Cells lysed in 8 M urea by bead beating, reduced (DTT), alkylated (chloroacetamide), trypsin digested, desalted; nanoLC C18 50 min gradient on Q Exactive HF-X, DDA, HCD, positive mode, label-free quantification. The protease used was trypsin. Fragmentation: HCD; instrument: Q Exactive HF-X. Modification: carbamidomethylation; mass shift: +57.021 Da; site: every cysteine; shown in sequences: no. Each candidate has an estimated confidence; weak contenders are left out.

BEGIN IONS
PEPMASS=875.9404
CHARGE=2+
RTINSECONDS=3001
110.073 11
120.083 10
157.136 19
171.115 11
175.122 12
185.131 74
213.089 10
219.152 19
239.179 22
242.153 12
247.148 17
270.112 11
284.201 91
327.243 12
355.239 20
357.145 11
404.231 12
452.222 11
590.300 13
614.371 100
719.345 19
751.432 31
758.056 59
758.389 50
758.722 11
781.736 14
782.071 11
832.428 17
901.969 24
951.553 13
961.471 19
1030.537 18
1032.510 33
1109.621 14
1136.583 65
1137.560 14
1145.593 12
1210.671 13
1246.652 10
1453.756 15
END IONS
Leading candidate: VFEETLAEIESNNAGK
Assignment confidence: 0.90
PTMs: none
Monoisotopic mass: 1749.8421 Da
Error: +13.8 ppm
Share of listed intensity explained: 18%
Precursor neutral mass: 1749.866 Da
Marked peaks:
1032.510,y10
961.471,y9
219.152,a2
719.345,y7
832.428,y8
247.148,b2
590.300,y6
1145.593,y11
120.083,Imm-F
1246.652,y12